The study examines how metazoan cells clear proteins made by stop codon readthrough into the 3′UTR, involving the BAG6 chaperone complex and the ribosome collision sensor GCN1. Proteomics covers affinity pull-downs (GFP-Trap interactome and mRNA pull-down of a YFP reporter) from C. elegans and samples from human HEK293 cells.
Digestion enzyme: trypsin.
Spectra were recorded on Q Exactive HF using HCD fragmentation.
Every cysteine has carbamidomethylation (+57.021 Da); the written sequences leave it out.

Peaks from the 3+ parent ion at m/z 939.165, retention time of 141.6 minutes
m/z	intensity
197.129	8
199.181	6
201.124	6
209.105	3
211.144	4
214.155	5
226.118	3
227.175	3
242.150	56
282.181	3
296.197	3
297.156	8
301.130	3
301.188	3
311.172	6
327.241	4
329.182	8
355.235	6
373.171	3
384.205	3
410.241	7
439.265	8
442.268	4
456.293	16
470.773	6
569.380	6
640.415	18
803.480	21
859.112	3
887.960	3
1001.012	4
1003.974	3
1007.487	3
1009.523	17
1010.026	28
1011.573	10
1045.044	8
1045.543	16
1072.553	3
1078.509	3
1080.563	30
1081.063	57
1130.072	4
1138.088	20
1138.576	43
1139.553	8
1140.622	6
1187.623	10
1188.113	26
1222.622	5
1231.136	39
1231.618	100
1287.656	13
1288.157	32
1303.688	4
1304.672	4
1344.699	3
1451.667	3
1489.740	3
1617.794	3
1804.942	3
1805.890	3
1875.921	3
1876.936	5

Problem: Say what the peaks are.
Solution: internal II-CO 199.18 | internal IS 201.12 | internal AH 209.11 | internal LP 211.14 | a3 214.16 | internal II 227.18 | b3 242.15 | internal ALP 282.18 | internal HY 301.13 | a4 327.24 | b4 355.24 | internal SVDA 373.17 | y4-NH3 439.27 | b5 442.27 | y4 456.29 | y8 2+ 470.77 | y5 569.38 | y6 640.42 | y7 803.48 | y16-NH3 2+ 1001.01 | y16 2+ 1009.52 | y16 2+ isotope 1010.03 | y9 1011.57 | y17 2+ 1045.04 | y17 2+ isotope 1045.54 | y18 2+ 1080.56 | y18 2+ isotope 1081.06 | y19 2+ 1138.09 | y10 1140.62 | y20 2+ 1187.62 | y21-NH3 2+ 1222.62 | y21 2+ 1231.14 | y22 2+ 1287.66 | y22 2+ isotope 1288.16 | y11 1303.69 | y12 1489.74 | y13 1617.79 | b17 1875.92 | b17 isotope 1876.94

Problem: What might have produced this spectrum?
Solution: GAIISVDAAPFRQWYEAHYALPLAR
Assignment confidence: very high